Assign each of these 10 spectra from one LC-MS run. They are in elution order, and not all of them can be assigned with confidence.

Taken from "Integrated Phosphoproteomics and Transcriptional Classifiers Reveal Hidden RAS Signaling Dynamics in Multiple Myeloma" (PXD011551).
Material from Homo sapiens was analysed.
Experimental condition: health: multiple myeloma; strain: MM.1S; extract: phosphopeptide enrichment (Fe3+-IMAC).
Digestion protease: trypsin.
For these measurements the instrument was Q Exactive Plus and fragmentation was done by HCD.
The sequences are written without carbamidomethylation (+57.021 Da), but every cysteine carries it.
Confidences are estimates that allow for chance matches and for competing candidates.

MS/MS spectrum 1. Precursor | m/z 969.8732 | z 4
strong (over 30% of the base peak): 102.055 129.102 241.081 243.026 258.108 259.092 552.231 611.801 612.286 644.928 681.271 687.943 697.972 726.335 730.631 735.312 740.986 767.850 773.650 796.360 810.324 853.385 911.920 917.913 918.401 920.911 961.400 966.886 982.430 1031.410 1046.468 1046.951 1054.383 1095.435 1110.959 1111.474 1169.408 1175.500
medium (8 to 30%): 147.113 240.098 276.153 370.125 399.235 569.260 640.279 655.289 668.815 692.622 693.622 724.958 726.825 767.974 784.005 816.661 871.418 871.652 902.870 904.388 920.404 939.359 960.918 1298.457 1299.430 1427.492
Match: RLEGTEHRQDNDT[+79.9663]GNEEQEEEEDDEEEM[+15.9949]EEK as its M+2 isotope
Match confidence: high
Order not shown by the fragments: R1-E3, G4-D10, T13-E16, M28-E29
Explained peaks: 982.430 (b17-98(2+)); 726.335 (b12(2+)); 1031.410 (b17(2+)); 767.850 (b13-98(2+)); 241.081 (internal EE-18); 917.913 (b16-98(2+)); 611.801 (b10(2+)); 1169.408 (y9); 681.271 (y5); 259.092 (internal EE); 1046.468 (b18-98(2+)); 810.324 (y6); 687.943 (b17(3+)); 102.055 (imm(E)); 129.102 (y1-18); 796.360 (b14-98(2+)); 966.886 (b16(2+)); 773.650 (b19(3+)); 1054.383 (y8); 1110.959 (b19-98(2+)); 730.631 (b18(3+)); 644.928 (b16(3+)); 853.385 (b15-98(2+)); 552.231 (y4); 1095.435 (b18(2+)); 258.108 (internal EQ); 1175.500 (b20-98(2+)); 1298.457 (y10); 147.113 (y1); 668.815 (b11(2+)); 816.661 (b20(3+)); 240.098 (internal EQ-18); 939.359 (y7); 1427.492 (y11); 399.235 (b3); 276.153 (y2)

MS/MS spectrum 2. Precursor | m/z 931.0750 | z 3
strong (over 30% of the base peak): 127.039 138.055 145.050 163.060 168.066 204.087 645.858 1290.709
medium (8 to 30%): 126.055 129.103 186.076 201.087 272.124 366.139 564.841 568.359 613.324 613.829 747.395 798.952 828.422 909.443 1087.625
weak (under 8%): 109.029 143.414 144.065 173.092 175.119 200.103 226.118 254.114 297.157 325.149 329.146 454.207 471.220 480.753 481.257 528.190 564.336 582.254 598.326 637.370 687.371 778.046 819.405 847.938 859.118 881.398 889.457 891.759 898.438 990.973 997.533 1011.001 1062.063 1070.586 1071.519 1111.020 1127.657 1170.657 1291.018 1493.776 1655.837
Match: no confident match

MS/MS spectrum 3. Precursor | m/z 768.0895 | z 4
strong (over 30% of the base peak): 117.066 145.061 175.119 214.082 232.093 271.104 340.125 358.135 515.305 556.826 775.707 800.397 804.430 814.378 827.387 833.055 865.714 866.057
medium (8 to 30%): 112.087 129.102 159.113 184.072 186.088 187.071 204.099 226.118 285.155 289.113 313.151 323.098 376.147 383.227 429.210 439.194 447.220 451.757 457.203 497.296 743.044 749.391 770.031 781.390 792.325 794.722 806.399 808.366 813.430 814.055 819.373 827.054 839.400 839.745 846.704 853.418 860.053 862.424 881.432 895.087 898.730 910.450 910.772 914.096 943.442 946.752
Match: SGSGSVGNGSSRYS[+79.9663]PSQNS[+79.9663]PIHHIPSRR as its M+1 isotope
Match confidence: low
Lower-ranked matches: SGSGSVGNGSSRYS[+79.9663]PS[+79.9663]QNSPIHHIPSRR as its M+1 isotope, very low; SGSGSVGNGSS[+79.9663]RYSPSQNS[+79.9663]PIHHIPSRR as its M+1 isotope, very low; SGSGSVGNGS[+79.9663]SRYSPSQNS[+79.9663]PIHHIPSRR as its M+1 isotope, very low
Explained peaks under the best match: 145.061 (b2); 556.826 (y9(2+)); 804.430 (y14-98(2+)); 232.093 (b3); 175.119 (y1); 271.104 (b4-18); 214.082 (b3-18); 515.305 (y4); 358.135 (b5-18); 117.066 (a2); 457.203 (b6-18); 451.757 (y7(2+)); 853.418 (y14(2+)); 383.227 (y6(2+)); 289.113 (b4); 808.366 (y20(3+)); 497.296 (y4-18); 313.151 (internal PSQ); 376.147 (b5); 204.099 (a3); 112.087 (imm(R-17))

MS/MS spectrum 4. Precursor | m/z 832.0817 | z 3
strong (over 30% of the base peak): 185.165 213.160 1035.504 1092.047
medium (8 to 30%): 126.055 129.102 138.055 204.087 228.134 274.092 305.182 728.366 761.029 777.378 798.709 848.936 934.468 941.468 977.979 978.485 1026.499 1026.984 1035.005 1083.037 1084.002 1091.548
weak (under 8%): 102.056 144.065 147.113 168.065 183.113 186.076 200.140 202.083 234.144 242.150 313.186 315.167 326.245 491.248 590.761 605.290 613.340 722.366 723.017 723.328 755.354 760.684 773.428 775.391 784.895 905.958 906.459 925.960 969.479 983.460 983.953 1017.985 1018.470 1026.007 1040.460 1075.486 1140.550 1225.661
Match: LVINSGNGAVEDRKPS[+79.9663]GLNGEASK as its M+2 isotope
Match confidence: high
Order not shown by the fragments: L1-V2, G6-S16, G17-L18, G20-E21
Explained peaks: 185.165 (a2); 213.160 (b2); 1035.504 (y21-98(2+) 13C); 1092.047 (y22-98(2+) 13C); 1035.005 (y21-98(2+)); 978.485 (y20-98(2+) 13C); 1091.548 (y22-98(2+)); 129.102 (y1-18); 977.979 (y20-98(2+)); 1026.984 (y20(2+)); 934.468 (y19-98(2+)); 228.134 (internal IN); 1084.002 (y21(2+)); 305.182 (y3); 941.468 (y10-98); 848.936 (y17-98(2+)); 906.459 (y18-98(2+) 13C); 983.953 (y19(2+) 13C); 234.144 (y2); 147.113 (y1); 1140.550 (y22(2+)); 315.167 (internal INS); 1017.985 (y20-18(2+)); 905.958 (y18-98(2+)); 326.245 (b3); 491.248 (y5); 202.083 (internal NS); 613.340 (y12-98(2+)); 775.391 (y8); 102.056 (imm(E)); 605.290 (y6); 200.140 (internal IN-28); 1225.661 (y12-98); 1018.470 (y20-17(2+)); 983.460 (y19(2+)); 1075.486 (y21-17(2+)); 784.895 (y15-98(2+))

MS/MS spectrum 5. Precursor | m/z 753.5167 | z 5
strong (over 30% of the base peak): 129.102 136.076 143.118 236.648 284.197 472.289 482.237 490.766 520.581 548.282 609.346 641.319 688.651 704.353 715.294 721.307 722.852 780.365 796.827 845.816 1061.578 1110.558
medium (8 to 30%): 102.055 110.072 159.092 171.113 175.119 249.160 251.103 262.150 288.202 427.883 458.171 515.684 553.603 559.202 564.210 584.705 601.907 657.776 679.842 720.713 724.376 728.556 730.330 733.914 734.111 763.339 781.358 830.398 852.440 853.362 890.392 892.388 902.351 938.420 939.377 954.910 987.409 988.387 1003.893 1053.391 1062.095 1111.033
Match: IGHHST[+79.9663]SDDSS[+79.9663]AYRSVDEVN[+0.9840]YWDKQDHPISR as its M+1 isotope
Match confidence: medium
Explained peaks: 780.365 (y12(2+)); 641.319 (y10(2+)); 472.289 (y4); 722.852 (y11(2+)); 482.237 (y11(3+)); 136.076 (imm(Y)); 609.346 (y5); 143.118 (a2); 520.581 (y12(3+)); 548.282 (y9(2+)); 490.766 (y8(2+)); 236.648 (y4(2+)); 110.072 (imm(H)); 1003.893 (b18-98(2+)); 171.113 (b2); 515.684 (b9(2+)); 159.092 (imm(W)); 175.119 (y1); 102.055 (imm(E)); 939.377 (b17-98(2+)); 553.603 (y13(3+)); 852.440 (y7); 458.171 (b8(2+)); 559.202 (b10(2+)); 427.883 (y10(3+)); 262.150 (y2); 724.376 (y6)

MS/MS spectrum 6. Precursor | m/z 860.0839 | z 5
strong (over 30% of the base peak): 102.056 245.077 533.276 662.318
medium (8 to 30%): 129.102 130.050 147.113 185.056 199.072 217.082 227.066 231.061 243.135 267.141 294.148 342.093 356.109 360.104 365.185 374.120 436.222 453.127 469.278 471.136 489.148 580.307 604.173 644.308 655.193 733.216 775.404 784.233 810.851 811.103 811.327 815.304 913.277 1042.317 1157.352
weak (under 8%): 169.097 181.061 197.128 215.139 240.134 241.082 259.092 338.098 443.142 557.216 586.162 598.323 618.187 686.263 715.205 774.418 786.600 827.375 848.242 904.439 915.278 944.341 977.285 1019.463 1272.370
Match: KEDS[+79.9663]DEEEDDDS[+79.9663]EEDEEDDEDEDEDEDEIEPAAM[+15.9949]K as its M+1 isotope
Match confidence: fairly high
Order not shown by the fragments: K1-D5, D11-E26
Explained peaks: 533.276 (y5); 102.056 (imm(E)); 662.318 (y6); 469.278 (y5-64); 267.141 (y5(2+)); 129.102 (y1-18); 360.104 (internal EDD); 489.148 (internal EEDD); 644.308 (y6-18); 356.109 (internal DEE-18); 775.404 (y7); 784.233 (b6); 913.277 (b7); 342.093 (internal EDD-18); 365.185 (y3); 374.120 (internal DEE); 294.148 (y2); 1042.317 (b8); 1157.352 (b9); 436.222 (y4); 815.304 (b7-98); 147.113 (y1); 655.193 (b5); 915.278 (b15-98(2+)); 557.216 (b5-98); 686.263 (b6-98); 240.134 (b2-18); 598.323 (y6-64); 1019.463 (y9); 1272.370 (b10); 944.341 (b8-98); 904.439 (y8)

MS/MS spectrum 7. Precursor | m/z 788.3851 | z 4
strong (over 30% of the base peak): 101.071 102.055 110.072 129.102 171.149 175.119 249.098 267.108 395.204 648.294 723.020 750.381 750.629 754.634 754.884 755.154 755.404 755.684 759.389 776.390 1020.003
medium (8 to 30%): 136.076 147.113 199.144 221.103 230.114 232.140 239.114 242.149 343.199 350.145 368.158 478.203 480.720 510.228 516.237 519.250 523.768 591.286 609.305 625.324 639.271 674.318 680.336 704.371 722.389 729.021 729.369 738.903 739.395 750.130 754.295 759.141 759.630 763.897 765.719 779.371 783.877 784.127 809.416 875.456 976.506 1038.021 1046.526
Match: EHTQLLQQS[+79.9663]SSQKDEILQTVKEEQSR as its M+1 isotope
Match confidence: low
Lower-ranked matches: EHTQLLQQSS[+79.9663]SQKDEILQTVKEEQSR as its M+1 isotope, very low; EHTQLLQQSSS[+79.9663]QKDEILQTVKEEQSR as its M+1 isotope, very low
Explained peaks under the best match: 267.108 (b2); 249.098 (b2-18); 776.390 (y6); 648.294 (y5); 175.119 (y1); 110.072 (imm(H)); 101.071 (imm(Q)); 102.055 (a1); 591.286 (b5-18); 976.506 (y8); 350.145 (b3-18); 609.305 (b5); 722.389 (b6); 343.199 (internal TQL); 478.203 (b4-18); 783.877 (precursor-17(4+)); 875.456 (y7); 519.250 (y4); 784.127 (precursor-17(4+) 13C); 368.158 (b3); 239.114 (a2); 704.371 (b6-18)

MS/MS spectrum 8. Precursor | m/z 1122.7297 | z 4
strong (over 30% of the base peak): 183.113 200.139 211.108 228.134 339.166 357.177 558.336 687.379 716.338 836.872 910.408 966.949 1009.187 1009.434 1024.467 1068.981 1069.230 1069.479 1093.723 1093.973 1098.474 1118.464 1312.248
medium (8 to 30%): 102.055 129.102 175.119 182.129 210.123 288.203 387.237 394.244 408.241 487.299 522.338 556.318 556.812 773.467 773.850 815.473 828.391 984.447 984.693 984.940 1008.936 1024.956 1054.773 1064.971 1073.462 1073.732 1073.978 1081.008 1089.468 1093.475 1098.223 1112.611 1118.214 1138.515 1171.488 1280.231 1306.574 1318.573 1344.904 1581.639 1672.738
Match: QVEPPAKKPAT[+79.9663]PAEDDEDDDIDLFGS[+79.9663]DNEEEDKEAAQLR as its M+1 isotope
Match confidence: fairly high
Order not shown by the fragments: Q1-V2, P4-S26, N28-D32, A36-Q37
Explained peaks: 200.139 (a2); 228.134 (b2); 339.166 (b3-18); 836.872 (y15-98(2+)); 357.177 (b3); 910.408 (y16-98(2+)); 558.336 (y5); 966.949 (y17-98(2+)); 716.338 (y12(2+)); 1118.464 (precursor-17(4+) 13C); 211.108 (b2-17); 687.379 (y6); 1024.467 (y18-98(2+)); 210.123 (b2-18); 1118.214 (precursor-17(4+)); 522.338 (internal PPAKK); 175.119 (y1); 1081.008 (y19-98(2+)); 487.299 (y4); 815.473 (y7); 394.244 (internal PPAK); 102.055 (imm(E)); 773.850 (y13(2+)); 1672.738 (y15-98); 408.241 (y7(2+)); 1138.515 (y20-98(2+)); 288.203 (y2)

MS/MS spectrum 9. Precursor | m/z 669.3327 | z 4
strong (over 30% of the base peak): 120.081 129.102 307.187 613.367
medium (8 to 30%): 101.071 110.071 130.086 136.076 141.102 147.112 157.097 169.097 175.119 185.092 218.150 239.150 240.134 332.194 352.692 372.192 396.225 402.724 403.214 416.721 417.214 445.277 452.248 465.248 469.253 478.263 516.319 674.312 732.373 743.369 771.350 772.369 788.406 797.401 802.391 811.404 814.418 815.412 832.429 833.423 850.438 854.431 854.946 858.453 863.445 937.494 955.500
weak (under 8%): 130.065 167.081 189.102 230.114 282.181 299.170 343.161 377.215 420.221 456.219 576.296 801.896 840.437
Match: QKYLSFT[+79.9663]PPEKDGFPSGTPALNAK as its M+1 isotope
Match confidence: low
Lower-ranked matches: QKYLS[+79.9663]FTPPEKDGFPSGTPALNAK as its M+1 isotope, very low
Explained peaks under the best match: 613.367 (y6); 307.187 (y6(2+)); 129.102 (y1-18); 120.081 (b2-18(2+)); 863.445 (y17(2+)); 332.194 (y3); 445.277 (y4); 240.134 (b2-17); 169.097 (internal PA); 516.319 (y5); 136.076 (imm(Y)); 478.263 (y10(2+)); 854.431 (y17-18(2+)); 147.112 (y1); 396.225 (internal PALN); 469.253 (y10-18(2+)); 239.150 (b2-18); 674.312 (internal PEKDGF); 141.102 (internal PA-28); 185.092 (internal PS); 101.071 (a1); 850.438 (b7-98); 157.097 (internal PS-28); 130.086 (y1-17); 452.248 (internal PPEK); 218.150 (y2); 167.081 (internal PS-18); 343.161 (internal PSGT); 377.215 (y8-18(2+)); 282.181 (internal PAL); 420.221 (b3); 299.170 (internal ALN)

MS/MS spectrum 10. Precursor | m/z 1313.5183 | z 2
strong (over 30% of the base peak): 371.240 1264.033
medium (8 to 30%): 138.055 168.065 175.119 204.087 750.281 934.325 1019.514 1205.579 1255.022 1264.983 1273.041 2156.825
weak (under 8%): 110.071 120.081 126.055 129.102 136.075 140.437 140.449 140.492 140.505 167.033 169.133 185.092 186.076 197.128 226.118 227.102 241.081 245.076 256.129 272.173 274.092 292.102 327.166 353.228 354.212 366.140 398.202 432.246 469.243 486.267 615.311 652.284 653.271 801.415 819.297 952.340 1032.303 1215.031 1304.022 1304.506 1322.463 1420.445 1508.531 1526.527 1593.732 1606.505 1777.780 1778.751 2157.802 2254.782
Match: AAAAAAAGDS[+79.9663]DS[+79.9663]WDADAFSVEDPVR as its M+1 isotope
Match confidence: fairly high
Order not shown by the fragments: A1-D11, S12-D14, A15-D16, A17-F18, S19-V20, P23-V24
Explained peaks: 1264.033 (precursor-98(2+)); 371.240 (y3); 175.119 (y1); 1019.514 (y9); 1205.579 (y11); 2156.825 (b22-98); 934.325 (b11-18); 486.267 (y4); 1508.531 (b16-98); 1322.463 (b14-98); 1304.506 (precursor-17(2+)); 353.228 (y3-18); 354.212 (y3-17); 819.297 (b10-18); 120.081 (imm(F)); 469.243 (y4-17); 1420.445 (b14); 952.340 (b11); 801.415 (y7); 197.128 (internal PV); 169.133 (internal PV-28); 2254.782 (b22); 615.311 (y5); 245.076 (internal ED); 1606.505 (b16)